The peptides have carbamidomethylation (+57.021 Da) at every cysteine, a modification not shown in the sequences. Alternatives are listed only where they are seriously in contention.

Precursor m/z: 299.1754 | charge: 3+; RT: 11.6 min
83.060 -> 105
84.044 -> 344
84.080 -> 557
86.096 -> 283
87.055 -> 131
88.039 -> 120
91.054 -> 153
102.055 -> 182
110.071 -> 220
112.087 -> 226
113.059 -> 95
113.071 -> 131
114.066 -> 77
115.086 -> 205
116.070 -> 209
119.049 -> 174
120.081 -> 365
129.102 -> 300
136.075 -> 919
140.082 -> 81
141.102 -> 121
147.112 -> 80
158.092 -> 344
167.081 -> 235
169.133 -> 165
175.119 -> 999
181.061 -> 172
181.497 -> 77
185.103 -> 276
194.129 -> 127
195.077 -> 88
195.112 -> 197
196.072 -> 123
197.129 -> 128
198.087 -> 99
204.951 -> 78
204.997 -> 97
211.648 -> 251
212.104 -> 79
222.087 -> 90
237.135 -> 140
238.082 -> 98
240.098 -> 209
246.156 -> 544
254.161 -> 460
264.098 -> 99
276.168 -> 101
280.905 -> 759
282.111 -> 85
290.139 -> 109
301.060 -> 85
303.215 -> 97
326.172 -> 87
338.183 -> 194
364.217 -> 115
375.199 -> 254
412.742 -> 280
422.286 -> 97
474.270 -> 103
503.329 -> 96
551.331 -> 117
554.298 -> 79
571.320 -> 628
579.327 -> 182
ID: APRPVEAR, high
Modified residues: none
Formula: C38H66N14O11
Calculated monoisotopic mass: 894.5035 Da
Precursor error: +0.9 ppm
Bonds covered: 7 of 7
From protein: RNA recognition motif-containing protein (TGME49_294710, A0A125YVJ3)
Taxon: Toxoplasma gondii
Precursor neutral mass: 894.504 Da
Fragment matches:
175.12	y1
571.32	y5
246.16	y2
84.04	imm E-18
158.09	y1-17
412.74	y7^2+
375.20	y3
112.09	imm R-17
102.06	imm E
579.33	internal PRPVE
141.10	a2
364.22	y6^2+
474.27	y4
326.17	internal PVE
554.30	y5-17

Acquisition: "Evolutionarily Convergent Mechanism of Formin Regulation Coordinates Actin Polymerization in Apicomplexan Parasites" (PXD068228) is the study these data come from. The sample was prepared from Toxoplasma gondii ME49. Recorded for this sample: strain: ME49; extract: in-gel tryptic digest. The digestion used trypsin. Recorded on Orbitrap Eclipse.